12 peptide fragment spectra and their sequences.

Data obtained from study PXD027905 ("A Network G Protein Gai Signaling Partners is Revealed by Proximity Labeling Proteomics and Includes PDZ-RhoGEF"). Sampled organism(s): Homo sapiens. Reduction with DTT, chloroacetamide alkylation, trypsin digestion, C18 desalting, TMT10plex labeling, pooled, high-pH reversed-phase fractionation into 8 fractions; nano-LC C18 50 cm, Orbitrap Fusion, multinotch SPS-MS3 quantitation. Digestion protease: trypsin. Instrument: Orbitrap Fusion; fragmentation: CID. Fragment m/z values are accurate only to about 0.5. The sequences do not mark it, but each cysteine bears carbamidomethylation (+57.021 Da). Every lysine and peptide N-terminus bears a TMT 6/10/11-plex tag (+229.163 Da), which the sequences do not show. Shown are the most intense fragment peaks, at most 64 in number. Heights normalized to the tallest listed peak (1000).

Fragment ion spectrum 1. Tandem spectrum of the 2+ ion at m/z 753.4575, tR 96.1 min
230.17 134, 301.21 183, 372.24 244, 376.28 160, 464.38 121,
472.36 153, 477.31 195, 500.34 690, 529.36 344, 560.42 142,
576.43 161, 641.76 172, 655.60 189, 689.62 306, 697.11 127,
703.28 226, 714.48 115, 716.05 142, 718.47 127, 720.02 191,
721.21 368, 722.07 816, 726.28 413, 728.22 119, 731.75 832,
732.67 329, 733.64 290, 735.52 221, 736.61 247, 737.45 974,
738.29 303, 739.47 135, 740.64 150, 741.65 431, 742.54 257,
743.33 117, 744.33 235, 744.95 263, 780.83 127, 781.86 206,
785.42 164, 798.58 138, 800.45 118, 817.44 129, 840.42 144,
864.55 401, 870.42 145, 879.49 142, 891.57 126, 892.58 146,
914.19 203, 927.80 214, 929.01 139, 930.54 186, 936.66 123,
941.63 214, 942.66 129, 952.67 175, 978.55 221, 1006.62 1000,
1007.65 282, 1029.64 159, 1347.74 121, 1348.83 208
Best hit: AAQPGYLVTK
Confidence in the match: confident, 99%
Not ruled out: none in contention
Modified residues: only the fixed ones
Monoisotopic mass: 1504.9019 Da
Error: -1.0 ppm
Organism: Homo sapiens
Explained peaks:
- 301.21: b1+
- 372.24: b2+
- 376.28: y1+
- 472.36: a3+
- 477.31: y2+
- 500.34: b3+
- 576.43: y3+
- 689.62: y4+
- 744.33: precursor-H2O++
- 800.45: b6-NH3+
- 817.44: b6+
- 891.57: y6-H2O+
- 892.58: y6-NH3+
- 930.54: b7+
- 1006.62: y7+
- 1007.65: y7+ M+1
- 1029.64: b8+

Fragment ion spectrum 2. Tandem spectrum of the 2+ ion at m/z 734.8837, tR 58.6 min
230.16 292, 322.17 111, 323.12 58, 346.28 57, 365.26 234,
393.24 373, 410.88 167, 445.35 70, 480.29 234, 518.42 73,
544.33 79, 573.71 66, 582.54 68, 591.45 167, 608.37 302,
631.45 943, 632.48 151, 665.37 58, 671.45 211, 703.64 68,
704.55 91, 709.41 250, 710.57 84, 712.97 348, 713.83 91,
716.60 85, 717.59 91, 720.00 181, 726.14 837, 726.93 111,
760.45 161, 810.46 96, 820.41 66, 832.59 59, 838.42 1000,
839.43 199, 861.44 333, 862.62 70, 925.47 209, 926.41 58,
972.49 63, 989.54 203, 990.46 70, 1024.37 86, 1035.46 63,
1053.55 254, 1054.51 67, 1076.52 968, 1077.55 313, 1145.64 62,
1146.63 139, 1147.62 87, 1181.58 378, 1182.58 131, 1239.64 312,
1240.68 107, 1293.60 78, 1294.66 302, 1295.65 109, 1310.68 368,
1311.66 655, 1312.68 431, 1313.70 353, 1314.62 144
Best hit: YSQTESQQIR
Confidence in the match: confident, 99%
Not ruled out: none in contention
Modified residues: only the fixed ones
Monoisotopic mass: 1467.7521 Da
Error: +0.5 ppm
Organism: Homo sapiens
Explained peaks:
- 365.26: a1+
- 393.24: b1+
- 480.29: b2+
- 544.33: y4+
- 591.45: b3-NH3+
- 608.37: b3+
- 631.45: y5+
- 632.48: y5+ M+1
- 709.41: b4+
- 710.57: b4+ M+1
- 726.14: precursor-H2O++
- 760.45: y6+
- 810.46: a5+
- 820.41: b5-H2O+
- 838.42: b5+
- 839.43: b5+ M+1
- 861.44: y7+
- 862.62: y7+ M+1
- 925.47: b6+
- 926.41: b6+ M+1
- 972.49: y8-NH3+
- 989.54: y8+
- 990.46: y8+ M+1
- 1035.46: b7-H2O+
- 1053.55: b7+
- 1054.51: b7+ M+1
- 1076.52: y9+
- 1077.55: y9+ M+1
- 1181.58: b8+
- 1182.58: b8+ M+1
- 1294.66: b9+
- 1295.65: b9+ M+1

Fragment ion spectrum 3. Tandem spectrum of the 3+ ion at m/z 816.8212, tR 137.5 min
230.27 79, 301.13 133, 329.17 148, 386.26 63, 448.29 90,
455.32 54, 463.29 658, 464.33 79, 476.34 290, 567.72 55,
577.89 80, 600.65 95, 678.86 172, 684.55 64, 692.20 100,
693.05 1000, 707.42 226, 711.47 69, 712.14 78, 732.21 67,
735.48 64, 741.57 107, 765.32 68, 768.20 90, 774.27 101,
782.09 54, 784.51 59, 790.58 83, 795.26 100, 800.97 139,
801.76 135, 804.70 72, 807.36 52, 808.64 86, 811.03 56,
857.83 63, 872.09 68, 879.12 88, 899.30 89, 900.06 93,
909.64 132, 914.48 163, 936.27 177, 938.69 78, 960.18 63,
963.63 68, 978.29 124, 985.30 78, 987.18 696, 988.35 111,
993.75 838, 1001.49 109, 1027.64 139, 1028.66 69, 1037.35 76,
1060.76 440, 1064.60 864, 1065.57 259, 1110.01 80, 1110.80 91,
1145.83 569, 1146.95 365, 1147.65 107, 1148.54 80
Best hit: VFPNQVLKPFLEDSK
Confidence in the match: confident, 99%
Not ruled out: none in contention
Modified residues: only the fixed ones
Monoisotopic mass: 2447.4397 Da
Error: +0.9 ppm
Organism: Homo sapiens
Explained peaks:
- 329.17: b1+
- 448.29: a2+
- 463.29: y2+
- 464.33: y2+ M+1
- 476.34: b2+
- 693.05: b8++
- 707.42: y4+
- 711.47: y8++
- 741.57: b9++
- 768.20: y9++
- 808.64: y10-H2O++
- 914.48: b6+
- 936.27: b12++
- 938.69: y12++
- 978.29: y13-H2O++
- 987.18: y13++
- 993.75: b13++
- 1027.64: b7+
- 1028.66: b7+ M+1
- 1037.35: b14++
- 1060.76: y14++
- 1064.60: y7+
- 1065.57: y7+ M+1

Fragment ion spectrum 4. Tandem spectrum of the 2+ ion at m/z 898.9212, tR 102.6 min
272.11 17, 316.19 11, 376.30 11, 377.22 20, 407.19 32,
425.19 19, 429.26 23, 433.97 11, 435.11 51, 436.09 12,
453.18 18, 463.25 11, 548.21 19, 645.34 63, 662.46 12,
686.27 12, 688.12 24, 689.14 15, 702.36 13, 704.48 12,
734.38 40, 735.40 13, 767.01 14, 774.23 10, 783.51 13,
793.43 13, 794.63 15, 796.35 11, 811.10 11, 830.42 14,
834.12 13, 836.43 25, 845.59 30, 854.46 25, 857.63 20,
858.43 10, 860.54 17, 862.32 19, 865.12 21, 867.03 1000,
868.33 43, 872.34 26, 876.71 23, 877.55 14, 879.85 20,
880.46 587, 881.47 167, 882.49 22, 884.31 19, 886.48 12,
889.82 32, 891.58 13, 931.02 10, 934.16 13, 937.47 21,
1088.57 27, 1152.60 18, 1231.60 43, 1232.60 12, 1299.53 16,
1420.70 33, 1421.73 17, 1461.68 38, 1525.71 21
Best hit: M[Oxidation]PEQEYEFPEPR
Confidence in the match: probable, 90%
Not ruled out: none in contention
Modified residues: oxidation on M1
Monoisotopic mass: 1795.8290 Da
Error: -0.6 ppm
Organism: Homo sapiens
Explained peaks:
- 377.22: b1+
- 645.34: y5+
- 937.47: y7+
- 1420.70: y11+
- 1421.73: y11+ M+1
- 1525.71: b10+

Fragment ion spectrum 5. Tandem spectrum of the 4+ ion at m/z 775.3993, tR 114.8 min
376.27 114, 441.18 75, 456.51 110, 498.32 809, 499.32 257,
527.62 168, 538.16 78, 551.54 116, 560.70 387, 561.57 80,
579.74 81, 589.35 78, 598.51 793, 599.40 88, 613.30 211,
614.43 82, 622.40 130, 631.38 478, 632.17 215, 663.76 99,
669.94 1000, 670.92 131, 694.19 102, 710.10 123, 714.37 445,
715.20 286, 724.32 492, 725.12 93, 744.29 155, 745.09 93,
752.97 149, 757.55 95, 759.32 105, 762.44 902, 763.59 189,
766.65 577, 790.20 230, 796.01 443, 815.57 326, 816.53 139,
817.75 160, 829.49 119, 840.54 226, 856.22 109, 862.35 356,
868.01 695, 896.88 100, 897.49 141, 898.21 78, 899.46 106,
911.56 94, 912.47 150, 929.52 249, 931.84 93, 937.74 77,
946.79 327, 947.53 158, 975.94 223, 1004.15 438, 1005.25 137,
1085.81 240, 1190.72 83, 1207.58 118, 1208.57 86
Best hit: IQGSEHLYNDHGVIVDYNTTDPLIR
Confidence in the match: confident, 99%
Not ruled out: none in contention
Modified residues: only the fixed ones
Monoisotopic mass: 3097.5672 Da
Error: +0.3 ppm
Organism: Homo sapiens
Explained peaks:
- 441.18: b6++
- 498.32: y4+
- 499.32: y4+ M+1
- 560.70: b13+++
- 598.51: b14+++
- 613.30: y5+
- 614.43: y5+ M+1
- 631.38: b15+++
- 669.94: b16+++
- 714.37: y6+
- 724.32: b17+++
- 744.29: b5+
- 762.44: b11++ or b18+++
- 796.01: b19+++
- 815.57: y7+
- 816.53: y7+ M+1
- 840.54: b13++
- 868.01: b21+++
- 896.88: b14++
- 912.47: y8-NH3+
- 929.52: y8+
- 946.79: b15++
- 1004.15: b16++
- 1085.81: b17++
- 1207.58: y10+
- 1208.57: y10+ M+1

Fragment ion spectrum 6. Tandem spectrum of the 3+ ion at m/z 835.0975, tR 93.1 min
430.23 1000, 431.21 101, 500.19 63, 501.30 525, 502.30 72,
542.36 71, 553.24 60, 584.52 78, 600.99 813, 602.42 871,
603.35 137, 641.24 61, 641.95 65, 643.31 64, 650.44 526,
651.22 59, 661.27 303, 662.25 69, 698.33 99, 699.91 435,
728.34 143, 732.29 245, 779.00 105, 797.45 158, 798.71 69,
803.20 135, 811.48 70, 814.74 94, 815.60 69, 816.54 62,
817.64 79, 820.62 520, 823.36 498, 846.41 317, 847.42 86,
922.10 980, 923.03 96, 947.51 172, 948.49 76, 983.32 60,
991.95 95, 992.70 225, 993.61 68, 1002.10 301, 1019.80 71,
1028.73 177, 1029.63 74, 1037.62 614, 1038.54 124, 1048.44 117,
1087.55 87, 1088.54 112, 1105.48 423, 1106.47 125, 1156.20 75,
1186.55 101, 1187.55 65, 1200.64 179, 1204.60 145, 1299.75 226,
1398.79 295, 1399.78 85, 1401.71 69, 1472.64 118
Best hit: VSSVPSNSNVVVGTTNACAPSAR
Confidence in the match: confident, 99%
Not ruled out: none in contention
Modified residues: only the fixed ones
Monoisotopic mass: 2502.2699 Da
Error: +0.3 ppm
Organism: Homo sapiens
Explained peaks:
- 430.23: y4+
- 431.21: y4+ M+1
- 501.30: y5+
- 502.30: y5+ M+1
- 553.24: y11++
- 584.52: b4-H2O+
- 600.99: b10++
- 602.42: b4+
- 603.35: b4+ M+1
- 650.44: b11++
- 661.27: y6+
- 662.25: y6+ M+1
- 699.91: b12++
- 728.34: b13++
- 732.29: y7+
- 779.00: b14++
- 820.62: b15-H2O++
- 846.41: y8+
- 847.42: y8+ M+1
- 922.10: b17++
- 947.51: y9+
- 948.49: y9+ M+1
- 1002.10: b18++
- 1028.73: b19-H2O++
- 1037.62: b19++
- 1048.44: y10+
- 1087.55: y11-H2O+
- 1105.48: y11+
- 1106.47: y11+ M+1
- 1156.20: b22-H2O++
- 1186.55: y12-H2O+
- 1200.64: b10+
- 1204.60: y12+
- 1299.75: b11+
- 1398.79: b12+
- 1399.78: b12+ M+1

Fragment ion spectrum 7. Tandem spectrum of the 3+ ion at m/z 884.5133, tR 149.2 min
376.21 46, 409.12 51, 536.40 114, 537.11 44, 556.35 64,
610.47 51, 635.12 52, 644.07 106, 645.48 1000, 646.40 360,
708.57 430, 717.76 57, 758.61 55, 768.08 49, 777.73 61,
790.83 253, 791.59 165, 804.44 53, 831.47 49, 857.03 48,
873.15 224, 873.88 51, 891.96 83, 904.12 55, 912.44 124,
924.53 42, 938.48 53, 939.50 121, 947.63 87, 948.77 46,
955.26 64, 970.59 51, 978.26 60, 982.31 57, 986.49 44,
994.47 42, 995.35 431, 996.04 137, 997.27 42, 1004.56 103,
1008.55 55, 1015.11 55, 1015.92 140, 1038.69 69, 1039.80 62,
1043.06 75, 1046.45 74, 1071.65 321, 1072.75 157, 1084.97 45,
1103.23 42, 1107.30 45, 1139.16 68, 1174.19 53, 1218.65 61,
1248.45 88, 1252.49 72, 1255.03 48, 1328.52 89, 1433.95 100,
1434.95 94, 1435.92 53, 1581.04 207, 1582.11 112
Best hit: VLQQLQVFTFFPESLPATK
Confidence in the match: probable, 90%
Not ruled out: none in contention
Modified residues: only the fixed ones
Monoisotopic mass: 2650.5140 Da
Error: +1.5 ppm
Organism: Homo sapiens
Explained peaks:
- 376.21: y1+
- 536.40: y8++
- 635.12: b9-H2O++
- 644.07: b9++
- 645.48: y4+
- 646.40: y4+ M+1
- 708.57: b10-H2O++
- 717.76: b10++
- 758.61: y5+
- 790.83: b11++
- 857.03: y13++
- 904.12: b13++
- 912.44: y14-H2O++ or y14-NH3++
- 939.50: b6+
- 947.63: b14++
- 995.35: b15-H2O++
- 1004.56: b15++
- 1038.69: b7+
- 1071.65: y8+
- 1072.75: y8+ M+1
- 1218.65: y9+
- 1433.95: b10+
- 1434.95: b10+ M+1
- 1581.04: b11+
- 1582.11: b11+ M+1

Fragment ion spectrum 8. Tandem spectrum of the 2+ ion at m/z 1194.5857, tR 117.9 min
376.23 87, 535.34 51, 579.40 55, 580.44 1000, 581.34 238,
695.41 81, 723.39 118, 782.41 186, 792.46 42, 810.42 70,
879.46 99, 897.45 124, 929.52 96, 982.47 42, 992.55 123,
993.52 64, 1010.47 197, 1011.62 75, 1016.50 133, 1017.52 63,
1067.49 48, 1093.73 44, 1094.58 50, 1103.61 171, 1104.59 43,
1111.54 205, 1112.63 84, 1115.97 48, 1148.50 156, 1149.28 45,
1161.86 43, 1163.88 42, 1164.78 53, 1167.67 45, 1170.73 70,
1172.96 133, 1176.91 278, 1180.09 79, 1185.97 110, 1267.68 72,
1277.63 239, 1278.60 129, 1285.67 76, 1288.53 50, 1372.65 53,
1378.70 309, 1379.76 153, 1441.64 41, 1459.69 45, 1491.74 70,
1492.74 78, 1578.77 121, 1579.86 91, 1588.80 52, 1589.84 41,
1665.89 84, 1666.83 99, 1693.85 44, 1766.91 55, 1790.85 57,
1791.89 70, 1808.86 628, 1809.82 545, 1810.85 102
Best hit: MSSSTSSLTSSSSFSDGFK
Confidence in the match: confident, 99%
Not ruled out: none in contention
Modified residues: only the fixed ones
Monoisotopic mass: 2387.1568 Da
Error: +0.0 ppm
Organism: Homo sapiens
Explained peaks:
- 376.23: y1+
- 535.34: b3+
- 580.44: y3+
- 581.34: y3+ M+1
- 695.41: y4+
- 723.39: b5+
- 782.41: y5+
- 792.46: b6-H2O+
- 810.42: b6+
- 879.46: b7-H2O+
- 897.45: b7+
- 929.52: y6+
- 982.47: a8+
- 992.55: b8-H2O+
- 1010.47: b8+
- 1011.62: b8+ M+1
- 1016.50: y7+
- 1017.52: y7+ M+1
- 1094.58: b9-NH3+
- 1103.61: y8+
- 1104.59: y8+ M+1
- 1111.54: b9+
- 1112.63: b9+ M+1
- 1267.68: b11-H2O+
- 1277.63: y10+
- 1278.60: y10+ M+1
- 1285.67: b11+
- 1372.65: b12+
- 1378.70: y11+
- 1379.76: y11+ M+1
- 1441.64: b13-H2O+
- 1459.69: b13+
- 1491.74: y12+
- 1492.74: y12+ M+1
- 1578.77: y13+
- 1579.86: y13+ M+1
- 1588.80: b14-H2O+
- 1589.84: b14-H2O+ M+1
- 1665.89: y14+
- 1666.83: y14+ M+1
- 1693.85: b15+
- 1766.91: y15+
- 1790.85: b16-H2O+
- 1808.86: b16+
- 1809.82: b16+ M+1

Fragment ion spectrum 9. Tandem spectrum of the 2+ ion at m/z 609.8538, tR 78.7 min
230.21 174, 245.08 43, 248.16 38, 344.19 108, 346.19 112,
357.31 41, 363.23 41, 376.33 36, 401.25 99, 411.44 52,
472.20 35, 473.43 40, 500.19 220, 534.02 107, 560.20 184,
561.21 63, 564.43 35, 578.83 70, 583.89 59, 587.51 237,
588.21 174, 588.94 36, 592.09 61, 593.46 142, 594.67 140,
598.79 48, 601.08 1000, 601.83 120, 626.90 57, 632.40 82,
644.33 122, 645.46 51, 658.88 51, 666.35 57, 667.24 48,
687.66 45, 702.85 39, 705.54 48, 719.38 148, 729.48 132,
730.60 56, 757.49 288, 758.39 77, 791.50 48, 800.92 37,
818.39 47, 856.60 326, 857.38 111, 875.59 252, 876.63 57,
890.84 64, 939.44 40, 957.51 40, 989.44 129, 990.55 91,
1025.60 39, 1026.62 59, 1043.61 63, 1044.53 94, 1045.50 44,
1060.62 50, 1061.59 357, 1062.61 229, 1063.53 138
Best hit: NGVSGLVTSR
Confidence in the match: confident, 99%
Not ruled out: none in contention
Modified residues: only the fixed ones
Monoisotopic mass: 1217.6931 Da
Error: -0.0 ppm
Organism: Homo sapiens
Explained peaks:
- 245.08: y2-NH3+
- 344.19: b1+
- 346.19: y3-NH3+
- 363.23: y3+
- 401.25: b2+
- 472.20: a3+
- 500.19: b3+
- 587.51: b4+
- 601.08: precursor-H2O++
- 632.40: y6+
- 644.33: b5+
- 645.46: b5+ M+1
- 719.38: y7+
- 729.48: a6+
- 757.49: b6+
- 758.39: b6+ M+1
- 818.39: y8+
- 856.60: b7+
- 875.59: y9+
- 876.63: y9+ M+1
- 939.44: b8-H2O+
- 957.51: b8+
- 1026.62: b9-H2O+
- 1044.53: b9+
- 1045.50: b9+ M+1

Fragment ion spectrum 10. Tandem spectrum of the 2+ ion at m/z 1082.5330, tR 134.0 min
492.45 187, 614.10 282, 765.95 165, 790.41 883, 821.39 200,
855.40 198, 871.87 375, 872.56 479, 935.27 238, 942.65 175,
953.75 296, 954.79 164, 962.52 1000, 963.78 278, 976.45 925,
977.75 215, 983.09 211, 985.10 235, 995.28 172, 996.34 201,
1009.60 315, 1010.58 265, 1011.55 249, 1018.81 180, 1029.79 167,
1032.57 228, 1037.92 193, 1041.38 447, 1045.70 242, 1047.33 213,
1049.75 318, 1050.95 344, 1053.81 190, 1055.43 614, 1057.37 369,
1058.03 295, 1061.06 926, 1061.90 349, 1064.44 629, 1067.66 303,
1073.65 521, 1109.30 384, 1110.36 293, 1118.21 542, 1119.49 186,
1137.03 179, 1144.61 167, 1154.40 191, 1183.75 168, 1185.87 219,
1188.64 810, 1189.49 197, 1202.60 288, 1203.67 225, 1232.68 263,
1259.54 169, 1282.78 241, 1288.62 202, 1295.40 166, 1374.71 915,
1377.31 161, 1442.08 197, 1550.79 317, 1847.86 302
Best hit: SPAESCDLLGDIQTCIR
Confidence in the match: probable, 90%
Not ruled out: none in contention
Modified residues: only the fixed ones
Monoisotopic mass: 2163.0503 Da
Error: +0.5 ppm
Organism: Homo sapiens
Explained peaks:
- 790.41: y6+
- 962.52: y8+
- 976.45: b7+
- 1073.65: precursor-H2O++
- 1188.64: y10+
- 1189.49: y10+ M+1
- 1202.60: b9+
- 1203.67: b9+ M+1
- 1259.54: b10+
- 1374.71: b11+
- 1550.79: y13+
- 1847.86: y16+

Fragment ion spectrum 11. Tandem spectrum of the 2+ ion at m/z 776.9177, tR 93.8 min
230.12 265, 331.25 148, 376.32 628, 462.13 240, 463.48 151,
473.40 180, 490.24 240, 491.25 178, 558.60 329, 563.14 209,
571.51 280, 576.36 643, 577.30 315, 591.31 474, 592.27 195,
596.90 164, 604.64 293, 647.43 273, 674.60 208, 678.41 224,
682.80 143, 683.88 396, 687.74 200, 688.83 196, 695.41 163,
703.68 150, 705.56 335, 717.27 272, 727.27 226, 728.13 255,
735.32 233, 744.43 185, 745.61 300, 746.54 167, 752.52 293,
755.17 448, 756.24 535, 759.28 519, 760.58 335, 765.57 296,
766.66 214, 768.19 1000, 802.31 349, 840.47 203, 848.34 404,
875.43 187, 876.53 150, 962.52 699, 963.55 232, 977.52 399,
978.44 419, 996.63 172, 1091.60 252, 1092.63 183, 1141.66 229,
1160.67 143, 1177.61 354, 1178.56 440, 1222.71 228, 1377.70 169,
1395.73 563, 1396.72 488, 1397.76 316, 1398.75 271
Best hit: TMESGLEAEK
Confidence in the match: confident, 99%
Not ruled out: none in contention
Modified residues: only the fixed ones
Monoisotopic mass: 1551.8220 Da
Error: -0.7 ppm
Organism: Homo sapiens
Explained peaks:
- 331.25: b1+
- 376.32: y1+
- 576.36: y3+
- 577.30: y3+ M+1
- 591.31: b3+
- 592.27: b3+ M+1
- 678.41: b4+
- 705.56: y4+
- 717.27: b5-H2O+
- 735.32: b5+
- 768.19: precursor-H2O++
- 848.34: b6+
- 875.43: y6+
- 962.52: y7+
- 963.55: y7+ M+1
- 977.52: b7+
- 1091.60: y8+
- 1092.63: y8+ M+1
- 1177.61: b9+
- 1222.71: y9+

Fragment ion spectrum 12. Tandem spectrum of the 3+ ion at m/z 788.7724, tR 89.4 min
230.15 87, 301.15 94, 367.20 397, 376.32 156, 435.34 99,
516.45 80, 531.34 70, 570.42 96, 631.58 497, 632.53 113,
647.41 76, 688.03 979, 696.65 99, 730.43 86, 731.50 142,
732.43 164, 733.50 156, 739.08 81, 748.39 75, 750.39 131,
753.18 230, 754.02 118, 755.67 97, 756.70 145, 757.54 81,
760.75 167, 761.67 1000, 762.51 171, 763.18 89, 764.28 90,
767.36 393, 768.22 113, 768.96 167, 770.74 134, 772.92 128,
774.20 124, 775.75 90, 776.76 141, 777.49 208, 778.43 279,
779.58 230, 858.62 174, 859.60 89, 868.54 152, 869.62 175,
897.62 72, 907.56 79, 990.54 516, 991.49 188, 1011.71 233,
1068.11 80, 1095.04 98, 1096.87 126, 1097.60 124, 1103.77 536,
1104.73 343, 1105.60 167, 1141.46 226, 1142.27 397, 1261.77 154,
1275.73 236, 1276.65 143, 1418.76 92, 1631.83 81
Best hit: LTSSCPDLPSQTDKK
Confidence in the match: confident, 99%
Not ruled out: none in contention
Modified residues: only the fixed ones
Monoisotopic mass: 2363.2975 Da
Error: -0.9 ppm
Organism: Homo sapiens
Explained peaks:
- 367.20: y2++
- 376.32: y1+
- 531.34: b3+
- 631.58: y7++
- 688.03: y8++
- 778.43: b5+
- 990.54: b7+
- 991.49: b7+ M+1
- 1011.71: y14++
- 1103.77: b8+
- 1104.73: b8+ M+1
- 1261.77: y7+
- 1631.83: b13+